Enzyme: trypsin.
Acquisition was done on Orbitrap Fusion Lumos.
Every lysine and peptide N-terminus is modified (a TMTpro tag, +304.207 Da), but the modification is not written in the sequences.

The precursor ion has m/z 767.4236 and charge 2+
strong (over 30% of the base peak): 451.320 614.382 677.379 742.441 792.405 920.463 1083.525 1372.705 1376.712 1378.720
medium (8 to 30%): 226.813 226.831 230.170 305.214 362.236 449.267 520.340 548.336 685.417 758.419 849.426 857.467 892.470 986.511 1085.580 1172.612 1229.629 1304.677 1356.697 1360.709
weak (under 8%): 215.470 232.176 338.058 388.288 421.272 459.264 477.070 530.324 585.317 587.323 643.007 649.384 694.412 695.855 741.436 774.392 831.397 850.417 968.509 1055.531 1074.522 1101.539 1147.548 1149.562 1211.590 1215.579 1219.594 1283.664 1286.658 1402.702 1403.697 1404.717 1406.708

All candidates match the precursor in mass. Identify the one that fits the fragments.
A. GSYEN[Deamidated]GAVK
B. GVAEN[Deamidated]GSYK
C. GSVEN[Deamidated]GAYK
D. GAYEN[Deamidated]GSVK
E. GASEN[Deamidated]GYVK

Selected: C, GSVEN[Deamidated]GAYK. Ion matches (b and y): 6 for A, 6 for B, 16 for C, 4 for D and 4 for E.

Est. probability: 99%
Fragment ions: 451.32 = y1, 614.38 = y2, 685.42 = y3, 742.44 = y4, 857.47 = y5, 986.51 = y6, 1085.58 = y7, 1172.61 = y8, 362.24 = b1, 449.27 = b2, 548.34 = b3, 677.38 = b4, 792.41 = b5, 849.43 = b6, 920.46 = b7, 1083.53 = b8, 968.51 = y6-H2O, 530.32 = b3-H2O, 774.39 = b5-H2O, 421.27 = a2, 520.34 = a3, 649.38 = a4, 892.47 = a7, 1055.53 = a8, 758.42 = prec-H2O 2+, 305.21 = cleaved tag